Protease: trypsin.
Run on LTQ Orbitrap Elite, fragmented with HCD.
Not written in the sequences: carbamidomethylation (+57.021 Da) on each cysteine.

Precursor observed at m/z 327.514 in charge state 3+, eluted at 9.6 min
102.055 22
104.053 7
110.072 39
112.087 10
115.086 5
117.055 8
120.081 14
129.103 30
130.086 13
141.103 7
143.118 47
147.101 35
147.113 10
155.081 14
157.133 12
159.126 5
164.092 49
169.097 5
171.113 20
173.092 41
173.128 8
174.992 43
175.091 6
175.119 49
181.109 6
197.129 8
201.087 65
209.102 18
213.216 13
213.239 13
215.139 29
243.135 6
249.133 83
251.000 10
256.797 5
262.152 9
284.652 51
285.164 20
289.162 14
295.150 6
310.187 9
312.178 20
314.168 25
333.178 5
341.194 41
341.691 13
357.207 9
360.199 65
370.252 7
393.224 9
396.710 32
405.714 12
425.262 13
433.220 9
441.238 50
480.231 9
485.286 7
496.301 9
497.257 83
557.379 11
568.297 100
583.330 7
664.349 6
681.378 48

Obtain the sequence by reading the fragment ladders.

In neutral form, the 3+ precursor at m/z 327.514 has a mass of 979.520 Da.

Here is the y series, read from the C-terminus and starting from water plus a proton (19.018):
y1 175.119: +156.101 = R
y2 289.162: +114.043 = N
y3 360.199: +71.037 = A
y4 497.257: +137.058 = H
y5 568.297: +71.040 = A
y6 681.378: +113.081 = L/I
Taking the last y ion from MH+ leaves 299.15 = maybe L/I + W; order not shown

Result: <299.15>LAHANR, incomplete where a mass is shown. L is written for L/I.

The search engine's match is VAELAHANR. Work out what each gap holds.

VAE accounts for the 299.15 gap (calc. 299.148).
Calculated mass 979.520 Da; observed 979.520 Da.

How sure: 99%
Marked peaks:
- 102.06: immonium E
- 110.07: immonium H
- 112.09: immonium R-NH3
- 143.12: a2
- 171.11: b2
- 173.09: int(AE-CO)
- 175.12: y1
- 181.11: int(AH-CO)
- 201.09: int(AE)
- 209.10: int(AH)
- 215.14: int(EL-CO)
- 243.14: int(EL)
- 249.13: y4(2+)
- 284.65: y5(2+)
- 289.16: y2
- 341.19: y6(2+)
- 360.20: y3
- 393.22: int(LAHA)
- 396.71: y7-H2O(2+)
- 405.71: y7(2+)
- 441.24: y8(2+)
- 480.23: y4-NH3
- 497.26: y4
- 568.30: y5
- 664.35: y6-NH3
- 681.38: y6